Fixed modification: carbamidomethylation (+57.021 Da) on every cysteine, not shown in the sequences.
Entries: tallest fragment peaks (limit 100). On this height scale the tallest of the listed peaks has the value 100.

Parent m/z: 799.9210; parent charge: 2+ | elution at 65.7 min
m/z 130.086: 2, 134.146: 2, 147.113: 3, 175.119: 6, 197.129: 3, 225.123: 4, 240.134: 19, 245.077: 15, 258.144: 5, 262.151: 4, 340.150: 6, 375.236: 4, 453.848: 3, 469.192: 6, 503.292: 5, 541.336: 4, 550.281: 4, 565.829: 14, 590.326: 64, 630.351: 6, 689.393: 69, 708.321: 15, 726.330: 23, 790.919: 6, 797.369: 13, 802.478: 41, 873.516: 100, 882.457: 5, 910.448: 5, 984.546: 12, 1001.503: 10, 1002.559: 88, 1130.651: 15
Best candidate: (pyro)-QLDEKEALVSQLSR
Confidence: very high
Chemical formula: C68H115N19O25
Monoisotopic mass: 1597.8312 Da
Backbone bonds with an ion: 12 of 13
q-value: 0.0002
Protein match: Myosin-2 (Myh2, G3UW82)
Location: 1297-1310
Organism: Mus musculus
Neutral mass: 1597.827 Da
Residues the ladder does not order: Q1-L2
Annotation:
175.119 → y1
197.129 → a2
225.123 → b2
240.134 → int EK-H2O
245.077 → int DE
258.144 → int EK
262.151 → y2
340.150 → b3
375.236 → y3
469.192 → b4
503.292 → y4
565.829 → y10 2+
590.326 → y5
630.351 → y11 2+
689.393 → y6
708.321 → b6-H2O
726.330 → b6
790.919 → precursor-H2O 2+
797.369 → b7
802.478 → y7
873.516 → y8
882.457 → a8
910.448 → b8
984.546 → y9-H2O
1002.559 → y9
1130.651 → y10

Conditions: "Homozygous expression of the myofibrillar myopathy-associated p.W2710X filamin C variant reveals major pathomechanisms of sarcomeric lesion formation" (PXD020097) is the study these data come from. The sample analysed here came from Mus musculus. The study examines homozygous knock-in mice carrying the myofibrillar myopathy-associated filamin C p.W2711X truncation to uncover mechanisms of sarcomeric lesion formation. Type I and type II fibers were laser-microdissected from soleus muscle of homozygous and wild-type mice and compared by label-free spectral-counting proteomics. Recorded for this sample: material: soleus muscle fiber sarcoplasm, laser-microdissected; extract: tryptic digest. Enzymatic digestion was performed using trypsin. Spectra from Q Exactive.